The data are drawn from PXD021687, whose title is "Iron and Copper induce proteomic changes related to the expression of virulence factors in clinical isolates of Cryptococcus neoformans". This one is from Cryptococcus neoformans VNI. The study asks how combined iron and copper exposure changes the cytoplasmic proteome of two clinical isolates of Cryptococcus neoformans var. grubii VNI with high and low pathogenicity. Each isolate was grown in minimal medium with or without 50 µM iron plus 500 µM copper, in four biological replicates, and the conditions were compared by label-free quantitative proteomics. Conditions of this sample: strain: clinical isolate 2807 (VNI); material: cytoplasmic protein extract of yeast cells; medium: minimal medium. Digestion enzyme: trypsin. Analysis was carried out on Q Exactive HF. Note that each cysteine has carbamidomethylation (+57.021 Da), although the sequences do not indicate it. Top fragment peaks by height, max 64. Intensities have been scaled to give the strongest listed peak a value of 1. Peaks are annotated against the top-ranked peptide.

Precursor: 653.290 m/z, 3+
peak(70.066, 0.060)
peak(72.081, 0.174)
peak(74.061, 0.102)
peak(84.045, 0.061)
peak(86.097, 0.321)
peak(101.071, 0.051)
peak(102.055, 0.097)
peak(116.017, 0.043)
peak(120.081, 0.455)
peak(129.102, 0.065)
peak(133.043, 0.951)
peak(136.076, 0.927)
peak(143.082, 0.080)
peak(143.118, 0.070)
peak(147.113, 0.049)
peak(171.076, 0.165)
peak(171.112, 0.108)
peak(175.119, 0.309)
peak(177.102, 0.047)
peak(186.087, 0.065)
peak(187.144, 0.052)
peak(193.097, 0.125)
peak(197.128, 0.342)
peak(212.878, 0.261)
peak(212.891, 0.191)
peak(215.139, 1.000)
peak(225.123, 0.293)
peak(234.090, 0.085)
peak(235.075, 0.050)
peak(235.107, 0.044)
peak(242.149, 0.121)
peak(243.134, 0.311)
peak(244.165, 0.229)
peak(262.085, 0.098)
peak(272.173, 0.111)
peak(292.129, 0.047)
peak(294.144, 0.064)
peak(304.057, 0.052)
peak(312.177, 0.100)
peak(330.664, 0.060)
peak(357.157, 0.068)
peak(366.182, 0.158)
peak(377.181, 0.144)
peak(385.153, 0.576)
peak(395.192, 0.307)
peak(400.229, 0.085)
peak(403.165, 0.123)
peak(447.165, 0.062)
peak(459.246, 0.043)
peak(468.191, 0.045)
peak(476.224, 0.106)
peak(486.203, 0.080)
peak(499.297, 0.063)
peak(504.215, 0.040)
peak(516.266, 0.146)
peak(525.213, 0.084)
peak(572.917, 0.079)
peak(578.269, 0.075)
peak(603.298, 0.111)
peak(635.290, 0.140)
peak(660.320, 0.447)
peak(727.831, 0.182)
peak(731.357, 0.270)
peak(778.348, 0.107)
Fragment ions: 175.119 y1; 312.177 y2; 459.246 y3; 516.266 y4; 603.298 y5; 660.320 y6; 330.664 y6(2+); 731.357 y7; 366.182 y7(2+); 476.224 y9(2+); 578.269 y11(2+); 635.290 y12(2+); 727.831 y14(2+); 778.348 y15(2+); 243.134 b2; 403.165 b3; 504.215 b4; 225.123 b2-H2O; 385.153 b3-H2O; 486.203 b4-H2O; 102.055 a1; 215.139 a2; 186.087 internal GQ; 234.090 internal CT-CO; 235.107 internal YA; 262.085 internal CT; 292.129 internal GYA; 447.165 internal CTGQ; 74.061 imm. T; 84.045 imm. E-H2O; 86.097 imm. L/I; 101.071 imm. Q; 120.081 imm. F; 133.043 imm. C(cam); 136.076 imm. Y
Candidate sequences:
1. ELCTGQNGFGYAGSGFHR - 99%
Chemical formula: C84H120N26O27S
Calculated mass: 1956.8537 Da
Share of listed intensity explained: 71%
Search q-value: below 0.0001
Precursor neutral mass: 1956.848 Da